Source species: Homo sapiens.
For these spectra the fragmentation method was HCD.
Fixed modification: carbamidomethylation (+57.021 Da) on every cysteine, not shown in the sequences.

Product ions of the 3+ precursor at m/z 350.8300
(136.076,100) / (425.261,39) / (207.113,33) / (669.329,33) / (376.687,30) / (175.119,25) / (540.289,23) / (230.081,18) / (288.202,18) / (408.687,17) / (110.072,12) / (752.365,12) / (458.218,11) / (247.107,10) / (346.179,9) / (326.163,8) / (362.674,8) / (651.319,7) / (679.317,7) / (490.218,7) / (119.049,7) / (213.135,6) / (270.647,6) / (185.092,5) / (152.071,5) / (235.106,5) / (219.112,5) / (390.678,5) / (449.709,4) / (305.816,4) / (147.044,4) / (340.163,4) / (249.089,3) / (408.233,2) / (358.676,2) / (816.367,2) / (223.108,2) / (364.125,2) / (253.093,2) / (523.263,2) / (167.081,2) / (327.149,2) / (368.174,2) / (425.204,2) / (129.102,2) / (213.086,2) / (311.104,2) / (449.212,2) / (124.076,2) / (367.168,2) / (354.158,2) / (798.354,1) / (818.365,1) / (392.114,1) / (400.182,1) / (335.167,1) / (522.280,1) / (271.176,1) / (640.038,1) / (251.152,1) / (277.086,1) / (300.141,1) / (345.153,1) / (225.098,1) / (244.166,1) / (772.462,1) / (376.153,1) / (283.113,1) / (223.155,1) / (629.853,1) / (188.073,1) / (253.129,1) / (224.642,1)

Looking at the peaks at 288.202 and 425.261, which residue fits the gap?
gap=137.059; residue=histidine (H); residue mass=137.059

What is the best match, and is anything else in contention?
AYM[Oxidation]EDHLR 0.90

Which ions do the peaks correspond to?
175.119	y1
288.202	y2
425.261	y3
213.135	y3(2+)
540.289	y4
270.647	y4(2+)
669.329	y5
335.167	y5(2+)
816.367	y6
408.687	y6(2+)
490.218	y7(2+)
327.149	y7(3+)
235.106	b2
271.176	y2-NH3
408.233	y3-NH3
522.280	y4-H2O
523.263	y4-NH3
651.319	y5-H2O
326.163	y5-H2O(2+)
752.365	y6-CH4SO
798.354	y6-H2O
376.687	y6-CH4SO(2+)
458.218	y7-CH4SO(2+)
207.113	a2
345.153	precursor-NH3(3+)
223.155	int(HL-CO)
225.098	int(DH-CO)
249.089	int(M[Oxidation]E-CO)
251.152	int(HL)
253.093	int(DH)
277.086	int(M[Oxidation]E)
283.113	int(YM[Oxidation]-CO)
311.104	int(YM[Oxidation])
392.114	int(M[Oxidation]ED)
110.072	imm H
136.076	imm Y